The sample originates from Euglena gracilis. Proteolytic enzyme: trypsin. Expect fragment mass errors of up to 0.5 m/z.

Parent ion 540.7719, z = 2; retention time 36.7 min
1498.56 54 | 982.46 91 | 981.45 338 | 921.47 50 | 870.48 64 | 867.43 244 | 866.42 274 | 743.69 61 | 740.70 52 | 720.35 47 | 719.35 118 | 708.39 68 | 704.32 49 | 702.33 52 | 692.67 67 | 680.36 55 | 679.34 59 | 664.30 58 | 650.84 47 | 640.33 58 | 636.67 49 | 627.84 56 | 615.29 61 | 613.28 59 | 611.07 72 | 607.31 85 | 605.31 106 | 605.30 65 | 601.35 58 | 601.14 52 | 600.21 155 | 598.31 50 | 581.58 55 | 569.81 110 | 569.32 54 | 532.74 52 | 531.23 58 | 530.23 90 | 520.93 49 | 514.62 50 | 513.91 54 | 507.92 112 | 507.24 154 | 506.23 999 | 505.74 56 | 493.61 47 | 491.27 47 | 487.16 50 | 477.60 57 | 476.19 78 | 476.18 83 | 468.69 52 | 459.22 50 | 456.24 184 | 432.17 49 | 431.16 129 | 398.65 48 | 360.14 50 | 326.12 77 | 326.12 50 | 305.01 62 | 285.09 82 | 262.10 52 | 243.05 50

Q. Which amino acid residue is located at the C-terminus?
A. That is lysine (K).

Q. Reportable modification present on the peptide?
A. No.

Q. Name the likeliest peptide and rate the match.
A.
1) VDFNVPFDK (very strong, 99%)

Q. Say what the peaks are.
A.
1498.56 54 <?> | 982.46 91 <y8+ iso1> | 981.45 338 <y8+> | 921.47 50 <?> | 870.48 64 <?> | 867.43 244 <?> | 866.42 274 <y7+> | 743.69 61 <?> | 740.70 52 <?> | 720.35 47 <y6+ iso1> | 719.35 118 <y6+> | 708.39 68 <?> | 704.32 49 <?> | 702.33 52 <y6-NH3+> | 692.67 67 <?> | 680.36 55 <?> | 679.34 59 <?> | 664.30 58 <?> | 650.84 47 <?> | 640.33 58 <?> | 636.67 49 <?> | 627.84 56 <?> | 615.29 61 <?> | 613.28 59 <?> | 611.07 72 <?> | 607.31 85 <?> | 605.31 106 <y5+> | 605.30 65 <?> | 601.35 58 <?> | 601.14 52 <?> | 600.21 155 <?> | 598.31 50 <?> | 581.58 55 <?> | 569.81 110 <?> | 569.32 54 <?> | 532.74 52 <?> | 531.23 58 <?> | 530.23 90 <?> | 520.93 49 <?> | 514.62 50 <?> | 513.91 54 <?> | 507.92 112 <?> | 507.24 154 <y4+ iso1> | 506.23 999 <y4+> | 505.74 56 <?> | 493.61 47 <?> | 491.27 47 <y8++> | 487.16 50 <?> | 477.60 57 <?> | 476.19 78 <?> | 476.18 83 <b4+> | 468.69 52 <?> | 459.22 50 <b4-NH3+> | 456.24 184 <?> | 432.17 49 <?> | 431.16 129 <?> | 398.65 48 <?> | 360.14 50 <y6++> | 326.12 77 <?> | 326.12 50 <?> | 305.01 62 <?> | 285.09 82 <?> | 262.10 52 <y2+> | 243.05 50 <?>

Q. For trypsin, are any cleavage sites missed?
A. No.